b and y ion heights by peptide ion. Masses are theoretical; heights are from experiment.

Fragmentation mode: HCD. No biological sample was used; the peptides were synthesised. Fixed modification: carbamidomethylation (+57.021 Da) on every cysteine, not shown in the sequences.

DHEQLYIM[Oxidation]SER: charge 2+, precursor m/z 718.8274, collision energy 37
175.119 14 y1
253.093 100 b2
304.162 3 y2
382.136 34 b3
391.194 7 y3
510.194 16 b4
538.229 3 y4
623.278 7 b5
651.313 4 y5
661.314 1 y10++
786.342 4 b6
814.376 7 y6
927.460 5 y7
1055.519 5 y8
1184.562 5 y9

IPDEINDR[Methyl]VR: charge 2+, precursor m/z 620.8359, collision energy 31
175.119 16 y1
211.144 3 b2
274.187 3 y2
393.733 13 y6++
444.304 20 y3
455.214 8 b4
458.254 96 y7++
515.767 35 y8++
564.294 100 y9++
797.368 20 b7
967.484 3 b8
1066.553 7 b9

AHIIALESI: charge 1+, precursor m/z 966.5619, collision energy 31
209.103 66 b2
322.187 100 b3
435.271 36 b4
506.309 58 b5
619.393 25 b6
645.382 1 y6
748.435 13 b7
835.467 5 b8

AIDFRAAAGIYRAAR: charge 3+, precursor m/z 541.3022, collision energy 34
175.119 100 y1
185.128 31 b2
246.156 6 y2
300.155 19 b3
317.193 25 y3
318.682 6 y5++
439.254 12 y8++
474.772 12 y9++
510.291 87 y10++
636.358 12 y5
653.357 100 b12++
674.362 6 b6
688.875 6 b13++
719.389 12 y13++
724.394 19 b14++
806.463 19 y7
873.458 25 b9
986.542 6 b10

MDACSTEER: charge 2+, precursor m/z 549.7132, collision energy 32
175.119 14 y1
247.075 77 b2
304.162 12 y2
318.112 30 b3
391.161 14 y6++
426.679 4 y7++
433.204 7 y3
478.142 3 b4
534.252 27 y4
621.284 100 y5
781.315 66 y6
852.352 92 y7
967.379 75 y8

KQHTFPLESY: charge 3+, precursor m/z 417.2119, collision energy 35
182.081 100 y1
257.161 2 b2
269.113 29 y2
321.672 10 b5++
370.198 31 b6++
394.220 5 b3
426.740 13 b7++
491.261 5 b8++
495.267 3 b4
642.336 18 b5
852.473 4 b7

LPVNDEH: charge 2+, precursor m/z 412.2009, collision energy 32
156.077 80 y1
211.144 14 b2
285.119 30 y2
355.659 100 y6++
400.146 15 y3
514.189 85 y4
613.258 75 y5
710.310 38 y6

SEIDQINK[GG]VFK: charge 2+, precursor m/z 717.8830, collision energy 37
147.113 51 y1
217.082 100 b2
294.181 32 y2
330.166 8 b3
393.250 9 y3
635.388 24 y4
749.430 44 y5
862.515 25 y6
990.573 15 y7
1105.600 35 y8
1218.684 9 y9